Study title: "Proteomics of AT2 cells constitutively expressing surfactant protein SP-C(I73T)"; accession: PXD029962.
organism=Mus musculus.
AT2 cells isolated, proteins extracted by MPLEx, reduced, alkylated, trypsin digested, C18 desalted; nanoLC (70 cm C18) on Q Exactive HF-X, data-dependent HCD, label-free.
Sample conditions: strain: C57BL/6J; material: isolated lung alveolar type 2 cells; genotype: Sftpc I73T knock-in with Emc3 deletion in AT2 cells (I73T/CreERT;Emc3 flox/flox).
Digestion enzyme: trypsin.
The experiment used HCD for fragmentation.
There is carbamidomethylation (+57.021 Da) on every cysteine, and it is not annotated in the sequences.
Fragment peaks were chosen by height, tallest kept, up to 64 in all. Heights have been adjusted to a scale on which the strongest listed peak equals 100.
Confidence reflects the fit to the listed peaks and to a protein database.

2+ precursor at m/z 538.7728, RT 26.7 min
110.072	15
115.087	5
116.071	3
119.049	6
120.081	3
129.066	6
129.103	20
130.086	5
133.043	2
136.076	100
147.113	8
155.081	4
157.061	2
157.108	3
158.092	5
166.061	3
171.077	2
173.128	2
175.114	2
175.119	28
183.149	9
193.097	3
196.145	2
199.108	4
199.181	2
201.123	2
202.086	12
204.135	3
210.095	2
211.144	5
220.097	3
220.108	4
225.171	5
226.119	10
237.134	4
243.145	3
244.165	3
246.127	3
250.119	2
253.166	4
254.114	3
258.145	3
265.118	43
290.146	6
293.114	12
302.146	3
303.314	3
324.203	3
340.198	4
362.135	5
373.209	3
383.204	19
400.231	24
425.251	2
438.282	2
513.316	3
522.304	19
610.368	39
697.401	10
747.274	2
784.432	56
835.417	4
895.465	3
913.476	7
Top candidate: YESSPLPQR (99%)
Modified residues: none; Elemental formula: C47H73N13O16; Share of listed intensity explained: 66%; Backbone bonds with an ion: 7 of 8; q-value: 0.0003; Precursor neutral mass: 1075.531 Da
Explained peaks:
175.119  y1 +R
400.231  y3 +PQ
513.316  y4 +L
610.368  y5 +P
697.401  y6 +S
784.432  y7 +S
913.476  y8 +E
293.114  b2 +YE
157.108  y1-H2O
158.092  y1-NH3
383.204  y3-NH3
340.198  y6-H2O^2+
895.465  y8-H2O
362.135  b3-H2O
265.118  a2
183.149  internal PL-CO
211.144  internal PL
226.119  internal PQ
136.076  imm(Y)